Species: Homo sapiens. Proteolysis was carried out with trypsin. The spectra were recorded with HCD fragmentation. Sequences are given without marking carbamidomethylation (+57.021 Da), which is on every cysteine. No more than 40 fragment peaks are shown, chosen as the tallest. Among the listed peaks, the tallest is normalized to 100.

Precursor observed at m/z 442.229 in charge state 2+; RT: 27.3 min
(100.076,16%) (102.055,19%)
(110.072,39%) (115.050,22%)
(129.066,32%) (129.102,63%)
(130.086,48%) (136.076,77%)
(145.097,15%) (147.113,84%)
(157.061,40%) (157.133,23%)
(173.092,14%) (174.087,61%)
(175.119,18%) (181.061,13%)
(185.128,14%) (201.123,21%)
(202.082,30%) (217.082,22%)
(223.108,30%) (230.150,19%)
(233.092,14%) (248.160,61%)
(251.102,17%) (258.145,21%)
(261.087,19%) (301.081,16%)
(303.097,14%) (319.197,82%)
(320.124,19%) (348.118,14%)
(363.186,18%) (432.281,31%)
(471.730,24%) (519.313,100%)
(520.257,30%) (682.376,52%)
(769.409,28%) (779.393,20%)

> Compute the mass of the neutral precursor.
That works out to 882.443 Da: (m/z − 1.00728) × 2.

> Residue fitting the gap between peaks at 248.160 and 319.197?
Measured gap 71.037 versus residue mass 71.037: a match to alanine (A).

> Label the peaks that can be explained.
- 129.102: y1-H2O+
- 130.086: y1-NH3+
- 136.076: imm(Y)
- 145.097: internal AT-CO
- 147.113: y1+
- 157.133: internal IA-CO
- 173.092: internal AT
- 174.087: a2+
- 185.128: internal IA
- 201.123: internal SI
- 202.082: b2+
- 223.108: internal SY-CO
- 230.150: y2-H2O+
- 233.092: internal SY-H2O
- 248.160: y2+
- 251.102: internal SY
- 319.197: y3+
- 348.118: b3-NH3+
- 432.281: y4+
- 519.313: y5+
- 682.376: y6+
- 769.409: y7+

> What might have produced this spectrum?
NSYSIATK, probability 0.99

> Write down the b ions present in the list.
b2.